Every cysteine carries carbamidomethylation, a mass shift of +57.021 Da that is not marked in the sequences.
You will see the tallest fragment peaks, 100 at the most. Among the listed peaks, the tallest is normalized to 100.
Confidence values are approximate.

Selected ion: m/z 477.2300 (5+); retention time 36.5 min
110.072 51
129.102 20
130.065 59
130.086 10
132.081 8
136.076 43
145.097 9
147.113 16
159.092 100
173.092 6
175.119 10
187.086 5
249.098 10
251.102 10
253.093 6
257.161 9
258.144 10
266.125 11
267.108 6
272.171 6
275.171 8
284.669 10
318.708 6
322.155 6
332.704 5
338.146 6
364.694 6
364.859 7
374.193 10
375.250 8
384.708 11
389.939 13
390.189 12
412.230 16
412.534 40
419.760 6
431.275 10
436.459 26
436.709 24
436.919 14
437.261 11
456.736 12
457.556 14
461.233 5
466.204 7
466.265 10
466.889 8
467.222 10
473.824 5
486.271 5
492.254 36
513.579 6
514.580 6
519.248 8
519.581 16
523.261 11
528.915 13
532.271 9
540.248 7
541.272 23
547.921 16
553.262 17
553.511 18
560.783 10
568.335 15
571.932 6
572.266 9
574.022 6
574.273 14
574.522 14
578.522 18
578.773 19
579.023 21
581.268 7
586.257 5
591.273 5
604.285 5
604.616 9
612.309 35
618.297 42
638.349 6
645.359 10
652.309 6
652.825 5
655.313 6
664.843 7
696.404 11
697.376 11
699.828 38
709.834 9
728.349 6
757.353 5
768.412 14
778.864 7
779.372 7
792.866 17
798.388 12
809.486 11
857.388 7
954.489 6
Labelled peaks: y(1) +K (147.11); y(2) +Q (275.17); y(3) +H (412.23); y(4) +E (541.27); y(5) +A (612.31); y(6) +W (798.39); y(8)^2 +YW (574.27); b(6)^2 (364.69); b(8)^2 +PS (456.74); b(9)^2 +A (492.25); b(10)^2 +H (560.78); b(10)^3 (374.19); b(11)^2 +D (618.30); b(11)^3 (412.53); b(12)^2 +Y (699.83); b(12)^3 (466.89); b(13)^2 +W (792.87); b(13)^3 (528.92); y(1)-H2O (129.10); y(1)-NH3 (130.09); y(2)-H2O (257.16); y(2)-NH3 (258.14); y(4)-H2O (523.26); precursor-NH3^5 (473.82); int. AT-CO (145.10); int. AT (173.09); int. EH-H2O (249.10); int. HD (253.09); int. HQ (266.13); int. EH (267.11); int. AEH (338.15); int. AEHQ (466.20); immonium H (110.07); immonium Y (136.08); immonium W (159.09); b(12)^3 iso1 (467.22)
Candidate: RATNREPSAHDYWWAEHQK (99%)
Calculated monoisotopic mass: 2381.1050 Da; Bond coverage: 12 of 18; Species: Homo sapiens; Order taken from the database: R1-E6, P7-S8

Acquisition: This sample is of Homo sapiens origin. The digest was prepared with trypsin. The peptide ions were fragmented by HCD.